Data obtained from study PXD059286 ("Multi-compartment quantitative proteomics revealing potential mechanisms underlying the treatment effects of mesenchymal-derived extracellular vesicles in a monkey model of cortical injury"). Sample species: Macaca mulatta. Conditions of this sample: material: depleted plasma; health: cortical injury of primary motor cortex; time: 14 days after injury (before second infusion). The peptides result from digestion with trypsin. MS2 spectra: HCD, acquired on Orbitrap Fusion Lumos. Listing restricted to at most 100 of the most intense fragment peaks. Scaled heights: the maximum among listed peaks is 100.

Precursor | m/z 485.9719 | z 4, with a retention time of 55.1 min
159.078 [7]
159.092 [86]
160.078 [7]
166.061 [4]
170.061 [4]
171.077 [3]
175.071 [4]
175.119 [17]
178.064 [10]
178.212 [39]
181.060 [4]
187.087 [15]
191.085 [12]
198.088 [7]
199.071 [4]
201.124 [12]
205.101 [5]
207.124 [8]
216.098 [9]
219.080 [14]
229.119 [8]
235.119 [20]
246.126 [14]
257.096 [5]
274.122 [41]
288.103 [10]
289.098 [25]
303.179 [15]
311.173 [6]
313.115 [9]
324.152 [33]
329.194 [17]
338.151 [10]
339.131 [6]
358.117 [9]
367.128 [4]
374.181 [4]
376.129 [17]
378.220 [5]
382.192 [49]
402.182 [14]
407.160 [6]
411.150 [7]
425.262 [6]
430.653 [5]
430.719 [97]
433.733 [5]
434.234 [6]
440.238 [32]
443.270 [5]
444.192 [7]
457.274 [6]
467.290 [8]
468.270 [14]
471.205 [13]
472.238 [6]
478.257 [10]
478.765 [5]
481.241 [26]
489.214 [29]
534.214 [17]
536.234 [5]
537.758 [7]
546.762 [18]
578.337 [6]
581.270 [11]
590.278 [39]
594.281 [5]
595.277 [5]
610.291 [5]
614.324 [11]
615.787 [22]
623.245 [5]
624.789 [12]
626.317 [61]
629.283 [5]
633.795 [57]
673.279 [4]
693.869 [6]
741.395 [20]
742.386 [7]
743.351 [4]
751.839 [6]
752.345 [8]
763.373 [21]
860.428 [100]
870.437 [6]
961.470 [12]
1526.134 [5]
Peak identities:
* 175.12 = y1 +R
* 303.18 = y2 +Q
* 440.24 = y3 +H
* 626.32 = y4 +W
* 763.37 = y5 +H
* 382.19 = y5++
* 860.43 = y6 +P
* 430.72 = y6++
* 961.47 = y7 +T
* 481.24 = y7++
* 546.76 = y8++ +M
* 590.28 = y9++ +S
* 633.80 = y10++ +S
* 274.12 = b2 +IC(cam)
* 402.18 = b3 +Q
* 489.21 = b4 +S
* 472.24 = y7-H2O++
* 537.76 = y8-H2O++
* 581.27 = y9-H2O++
* 624.79 = y10-H2O++
* 471.21 = b4-H2O
* 246.13 = a2
* 175.07 = int SS
* 191.09 = int SM-CO
* 198.09 = int QS-H2O
* 207.12 = int PH-CO
* 216.10 = int QS
* 219.08 = int SM
* 235.12 = int PH
* 289.10 = int C(cam)Q
* 358.12 = int C(cam)QS-H2O
* 376.13 = int C(cam)QS
* 407.16 = int SSMT
* 159.09 = imm W
Plausible peptides: {"IC(cam)QSWSSMTPHWHQR": "99%"}
Formula: C84H121N27O23S2 | Mass error: +0.8 ppm | Share of listed intensity explained: 66% | Species: Macaca mulatta | Neutral mass: 1939.858 Da | Order not fixed by the main ion series: I1-C2